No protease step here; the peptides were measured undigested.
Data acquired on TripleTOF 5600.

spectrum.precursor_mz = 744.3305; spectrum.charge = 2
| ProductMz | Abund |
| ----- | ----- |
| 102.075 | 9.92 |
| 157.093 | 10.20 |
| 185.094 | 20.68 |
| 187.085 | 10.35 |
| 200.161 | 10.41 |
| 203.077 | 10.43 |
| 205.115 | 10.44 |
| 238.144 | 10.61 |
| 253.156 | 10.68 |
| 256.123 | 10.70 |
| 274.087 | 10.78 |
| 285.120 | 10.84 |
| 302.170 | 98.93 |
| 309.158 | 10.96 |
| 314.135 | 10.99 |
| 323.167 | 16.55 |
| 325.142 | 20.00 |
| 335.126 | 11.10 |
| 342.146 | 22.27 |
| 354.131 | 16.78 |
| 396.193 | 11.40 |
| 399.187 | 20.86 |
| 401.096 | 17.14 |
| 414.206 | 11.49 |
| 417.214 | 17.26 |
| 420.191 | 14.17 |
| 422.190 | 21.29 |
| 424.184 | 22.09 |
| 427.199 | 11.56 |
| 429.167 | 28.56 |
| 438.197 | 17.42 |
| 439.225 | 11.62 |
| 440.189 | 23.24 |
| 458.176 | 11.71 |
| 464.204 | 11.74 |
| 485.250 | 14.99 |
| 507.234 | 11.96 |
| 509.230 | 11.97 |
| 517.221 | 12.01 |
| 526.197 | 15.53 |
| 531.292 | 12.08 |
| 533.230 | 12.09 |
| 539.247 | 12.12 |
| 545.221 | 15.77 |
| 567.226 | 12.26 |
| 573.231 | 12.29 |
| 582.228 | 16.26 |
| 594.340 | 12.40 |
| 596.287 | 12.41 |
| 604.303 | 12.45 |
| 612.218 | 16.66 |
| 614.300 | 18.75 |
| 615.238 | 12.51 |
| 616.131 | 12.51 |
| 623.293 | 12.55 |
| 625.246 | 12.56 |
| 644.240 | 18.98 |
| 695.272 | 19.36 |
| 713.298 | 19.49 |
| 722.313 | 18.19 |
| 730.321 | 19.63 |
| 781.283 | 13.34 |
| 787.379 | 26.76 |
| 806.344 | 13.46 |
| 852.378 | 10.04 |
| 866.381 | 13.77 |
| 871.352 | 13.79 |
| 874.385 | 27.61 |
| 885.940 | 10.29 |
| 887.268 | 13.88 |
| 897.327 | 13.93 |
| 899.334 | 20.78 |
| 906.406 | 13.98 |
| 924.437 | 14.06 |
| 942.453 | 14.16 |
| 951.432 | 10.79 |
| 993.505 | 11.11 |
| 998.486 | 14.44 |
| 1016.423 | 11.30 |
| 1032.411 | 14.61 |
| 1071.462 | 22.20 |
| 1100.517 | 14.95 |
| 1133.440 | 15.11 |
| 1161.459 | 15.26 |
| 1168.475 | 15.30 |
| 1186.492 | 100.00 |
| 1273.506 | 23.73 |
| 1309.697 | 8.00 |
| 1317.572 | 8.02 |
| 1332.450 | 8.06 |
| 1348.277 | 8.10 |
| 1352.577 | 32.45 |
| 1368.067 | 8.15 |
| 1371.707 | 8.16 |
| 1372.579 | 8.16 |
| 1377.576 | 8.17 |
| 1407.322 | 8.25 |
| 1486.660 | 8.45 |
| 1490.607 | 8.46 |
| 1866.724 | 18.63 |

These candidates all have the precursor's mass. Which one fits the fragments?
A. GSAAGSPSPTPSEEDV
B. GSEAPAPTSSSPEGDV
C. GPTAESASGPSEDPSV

C fits best.

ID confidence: 0.99
Peak labels:
205.115 y2
302.170 y3
417.214 y4
730.321 y7
874.385 y9
1032.411 y11
1161.459 y12
256.123 b3
614.300 b7
942.453 b11
1071.462 b12
1186.492 b13
399.187 y4-H2O
615.238 y6-H2O
309.158 b4-H2O
438.197 b5-H2O
596.287 b7-H2O
924.437 b11-H2O
1168.475 b13-H2O
1352.577 b15-H2O
314.135 PSE internal
429.167 PSED internal